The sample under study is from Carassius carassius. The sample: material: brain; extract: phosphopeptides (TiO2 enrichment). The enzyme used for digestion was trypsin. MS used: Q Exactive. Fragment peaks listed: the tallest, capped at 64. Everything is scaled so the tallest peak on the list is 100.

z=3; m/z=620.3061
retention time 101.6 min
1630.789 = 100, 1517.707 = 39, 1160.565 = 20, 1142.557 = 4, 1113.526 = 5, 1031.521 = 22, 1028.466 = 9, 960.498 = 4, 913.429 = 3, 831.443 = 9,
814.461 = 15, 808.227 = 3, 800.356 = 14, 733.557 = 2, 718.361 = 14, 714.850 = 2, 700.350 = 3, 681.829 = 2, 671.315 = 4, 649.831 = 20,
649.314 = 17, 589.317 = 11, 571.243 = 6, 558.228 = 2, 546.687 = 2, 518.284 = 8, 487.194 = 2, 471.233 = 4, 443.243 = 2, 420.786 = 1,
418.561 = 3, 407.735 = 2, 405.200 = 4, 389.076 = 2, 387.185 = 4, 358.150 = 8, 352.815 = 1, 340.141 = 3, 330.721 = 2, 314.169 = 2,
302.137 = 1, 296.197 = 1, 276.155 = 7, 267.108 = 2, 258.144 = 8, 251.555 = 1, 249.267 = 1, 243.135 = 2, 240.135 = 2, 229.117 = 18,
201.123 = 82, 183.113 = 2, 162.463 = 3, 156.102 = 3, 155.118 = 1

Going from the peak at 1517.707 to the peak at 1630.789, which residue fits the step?
Measured gap 113.082 versus residue mass 113.084: a match to leucine or isoleucine (L/I).

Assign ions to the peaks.
276.155,y2
405.200,y3
518.284,y4
589.317,y5
718.361,y6
831.443,y7
1031.521,y9
1160.565,y10
649.314,y11^2
1517.707,y13
1630.789,y14
229.117,b2
1028.466,b9
671.315,b12^2
258.144,y2-H2O
387.185,y3-H2O
700.350,y6-H2O
1142.557,y10-H2O
201.123,a2
243.135,internal-EI
267.108,internal-HE
314.169,internal-AEI
358.150,internal-GYH
471.233,internal-IGYH
487.194,internal-GYHE

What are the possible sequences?
DIIGYHEAEIEALEEK, 99%

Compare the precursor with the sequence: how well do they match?
Calculated m/z: 620.3072; error: -1.7 ppm.

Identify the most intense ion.
Ion: y14. m/z: 1630.789. Corresponds to the last 14 residues (IGYHEAEIEALEEK), charge 1+.

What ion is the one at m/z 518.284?
m/z: 518.284 | Ion: y4 | Description: the last 4 residues (LEEK), charge 1+

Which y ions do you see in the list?
y2, y3, y4, y5, y6, y7, y9, y10, y11, y13 and y14.